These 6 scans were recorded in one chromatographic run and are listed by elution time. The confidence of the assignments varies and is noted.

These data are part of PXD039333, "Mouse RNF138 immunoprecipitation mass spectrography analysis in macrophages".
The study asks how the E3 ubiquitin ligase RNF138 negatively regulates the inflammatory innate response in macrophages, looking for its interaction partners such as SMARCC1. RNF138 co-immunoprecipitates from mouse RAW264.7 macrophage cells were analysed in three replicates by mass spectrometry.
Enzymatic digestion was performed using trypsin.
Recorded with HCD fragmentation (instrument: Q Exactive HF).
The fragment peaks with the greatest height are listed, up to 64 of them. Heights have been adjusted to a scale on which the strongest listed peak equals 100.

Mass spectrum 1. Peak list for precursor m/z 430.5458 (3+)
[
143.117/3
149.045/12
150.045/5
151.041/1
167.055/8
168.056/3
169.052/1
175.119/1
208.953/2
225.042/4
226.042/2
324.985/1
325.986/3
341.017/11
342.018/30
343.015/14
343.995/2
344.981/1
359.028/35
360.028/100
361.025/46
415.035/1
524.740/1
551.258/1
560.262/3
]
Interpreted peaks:
143.117,a2
560.262,y9^2
175.119,y1
551.258,y9-H2O^2
524.740,y8^2
Sequence: AVATYH[Carbamidomethyl]ANTER
How sure: 20%
Other candidates: AVATYHANTE[Carbamidomethyl]R [15%]; something else [65%]
The doubt is over which residue is modified.

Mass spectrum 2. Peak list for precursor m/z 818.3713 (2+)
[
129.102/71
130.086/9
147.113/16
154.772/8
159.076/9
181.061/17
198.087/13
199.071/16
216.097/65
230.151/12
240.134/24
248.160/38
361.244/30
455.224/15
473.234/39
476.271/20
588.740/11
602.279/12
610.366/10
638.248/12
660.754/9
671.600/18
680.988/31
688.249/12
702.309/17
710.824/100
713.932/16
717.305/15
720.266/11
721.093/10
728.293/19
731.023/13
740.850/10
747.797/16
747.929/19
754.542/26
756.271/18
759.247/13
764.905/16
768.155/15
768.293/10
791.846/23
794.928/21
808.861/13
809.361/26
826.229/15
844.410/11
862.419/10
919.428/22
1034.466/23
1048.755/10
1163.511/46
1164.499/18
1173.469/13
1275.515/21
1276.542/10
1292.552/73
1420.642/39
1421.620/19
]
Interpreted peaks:
710.824,y11^2
1292.552,y10
129.102,y1-H2O
216.097,b2
1163.511,y9
473.234,b4
1420.642,y11
248.160,y2
361.244,y3
809.361,p-H2O^2
1034.466,y8
919.428,y7
476.271,y4
1164.499,y9 isotope
702.309,y11-NH3^2
199.071,b2-NH3
147.113,y1
717.305,b6
455.224,b4-H2O
198.087,b2-H2O
638.248,b10^2
602.279,b5
230.151,y2-H2O
130.086,y1-NH3
Sequence: SQKEEDEQE[Carbamidomethyl]DLTK
How sure: 30%
Other candidates: SQKEEDE[Carbamidomethyl]QEDLTK [25%]; SQKEED[Carbamidomethyl]EQEDLTK [15%]; something else [30%]
The doubt is over which residue is modified.

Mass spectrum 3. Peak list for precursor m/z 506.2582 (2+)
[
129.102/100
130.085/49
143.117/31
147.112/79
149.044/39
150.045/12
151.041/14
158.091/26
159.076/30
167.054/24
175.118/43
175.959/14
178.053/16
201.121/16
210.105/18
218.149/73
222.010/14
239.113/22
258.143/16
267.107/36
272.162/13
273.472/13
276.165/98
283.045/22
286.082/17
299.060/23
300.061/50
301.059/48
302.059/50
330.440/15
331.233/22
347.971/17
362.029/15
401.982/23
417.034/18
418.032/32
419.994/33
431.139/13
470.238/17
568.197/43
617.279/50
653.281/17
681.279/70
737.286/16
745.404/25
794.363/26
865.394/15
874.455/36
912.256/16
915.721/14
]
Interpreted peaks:
129.102,y1-H2O
147.112,y1
218.149,y2
681.279,b5
130.085,y1-NH3
568.197,b4
267.107,b2
874.455,y7
794.363,b6
745.404,y6
331.233,y3
239.113,a2
653.281,a5
201.121,y2-NH3
865.394,b7
431.139,internal ED[Carbamidomethyl]E
Sequence: HED[Carbamidomethyl]ELLAK
How sure: 40%
Other candidates: HEDE[Carbamidomethyl]LLAK [35%]; something else [25%]
The doubt is over which residue is modified.

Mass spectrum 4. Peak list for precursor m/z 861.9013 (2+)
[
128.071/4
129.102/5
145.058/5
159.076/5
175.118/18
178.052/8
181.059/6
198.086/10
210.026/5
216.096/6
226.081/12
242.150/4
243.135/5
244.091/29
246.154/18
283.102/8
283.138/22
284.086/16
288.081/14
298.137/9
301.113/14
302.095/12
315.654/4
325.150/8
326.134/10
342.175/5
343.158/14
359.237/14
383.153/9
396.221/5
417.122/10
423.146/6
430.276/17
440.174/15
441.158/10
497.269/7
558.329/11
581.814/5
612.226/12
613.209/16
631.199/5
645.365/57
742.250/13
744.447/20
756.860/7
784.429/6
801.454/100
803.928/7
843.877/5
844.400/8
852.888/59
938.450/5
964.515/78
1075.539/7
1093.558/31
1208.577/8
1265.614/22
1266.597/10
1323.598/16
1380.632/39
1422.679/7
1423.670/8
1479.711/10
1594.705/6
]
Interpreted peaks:
801.454,y8
964.515,y9
852.888,p-H2O^2
645.365,y6
1380.632,y12
1093.558,y10
244.091,b2
1265.614,y11
246.154,y2
175.118,y1
430.276,y4
613.209,b5-NH3
284.086,internal D[Carbamidomethyl]E-H2O
440.174,b4-H2O
359.237,y3
288.081,internal DD[Carbamidomethyl]
343.158,b3
742.250,b6-NH3
612.226,b5-H2O
302.095,internal D[Carbamidomethyl]E
226.081,b2-H2O
558.329,y5
417.122,internal DD[Carbamidomethyl]E
1479.711,y13
441.158,b4-NH3
1266.597,y11 isotope
326.134,b3-NH3
325.150,b3-H2O
1075.539,y10-H2O
216.096,a2
1594.705,y14
784.429,y8-NH3
Sequence: QDVDD[Carbamidomethyl]EYGVSQALAR
How sure: 75%
Other candidates: something else [25%]

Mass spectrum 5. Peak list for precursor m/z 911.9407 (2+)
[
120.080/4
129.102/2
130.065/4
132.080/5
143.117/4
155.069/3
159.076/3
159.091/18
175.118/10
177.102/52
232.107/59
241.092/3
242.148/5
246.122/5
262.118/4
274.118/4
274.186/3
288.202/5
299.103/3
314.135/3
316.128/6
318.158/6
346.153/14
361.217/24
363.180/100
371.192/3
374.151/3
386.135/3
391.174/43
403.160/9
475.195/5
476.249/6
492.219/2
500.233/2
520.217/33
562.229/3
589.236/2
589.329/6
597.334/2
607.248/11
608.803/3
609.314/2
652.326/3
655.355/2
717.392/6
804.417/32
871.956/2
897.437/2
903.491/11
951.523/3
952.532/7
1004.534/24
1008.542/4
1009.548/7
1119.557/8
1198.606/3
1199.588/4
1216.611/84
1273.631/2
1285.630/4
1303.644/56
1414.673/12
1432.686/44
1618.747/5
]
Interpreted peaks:
363.180,a2
1216.611,y11
1303.644,y12
177.102,a1
1432.686,y13
391.174,b2
520.217,b3
804.417,y7
1004.534,y9
361.217,y3
159.091,immonium W
1414.673,y13-H2O
903.491,y8
607.248,b4
175.118,y1
403.160,internal WES
1119.557,y10
476.249,y4
589.329,y5
316.128,internal WE
717.392,y6
242.148,internal QL
120.080,immonium F
1199.588,y11-NH3
1285.630,y12-H2O
1198.606,y11-H2O
274.186,y2
652.326,y12^2
314.135,internal ESP
589.236,b4-H2O
500.233,internal PDTVS
492.219,a3
Sequence: [Carbamidomethyl]-FWESPDTVSQLDSVR
How sure: 35%
Other candidates: something else [65%]

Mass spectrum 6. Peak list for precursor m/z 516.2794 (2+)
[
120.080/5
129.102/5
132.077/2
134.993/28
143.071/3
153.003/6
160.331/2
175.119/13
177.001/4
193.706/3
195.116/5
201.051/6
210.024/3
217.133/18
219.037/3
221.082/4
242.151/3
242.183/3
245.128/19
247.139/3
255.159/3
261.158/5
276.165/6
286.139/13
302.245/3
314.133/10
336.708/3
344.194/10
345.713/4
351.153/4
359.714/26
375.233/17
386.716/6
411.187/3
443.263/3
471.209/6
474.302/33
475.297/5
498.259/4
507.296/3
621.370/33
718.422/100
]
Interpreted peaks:
718.422,y6
621.370,y5
474.302,y4
359.714,y6^2
245.128,internal PF
217.133,internal PF-CO
375.233,y3
286.139,a3
175.119,y1
344.194,internal PFV
314.133,b3
276.165,y2
201.051,b2
120.080,immonium F
443.263,internal PFVV
247.139,internal FV
411.187,b4
Sequence: [Formyl]-GDLPFVVTR
How sure: 85%
Other candidates: something else [15%]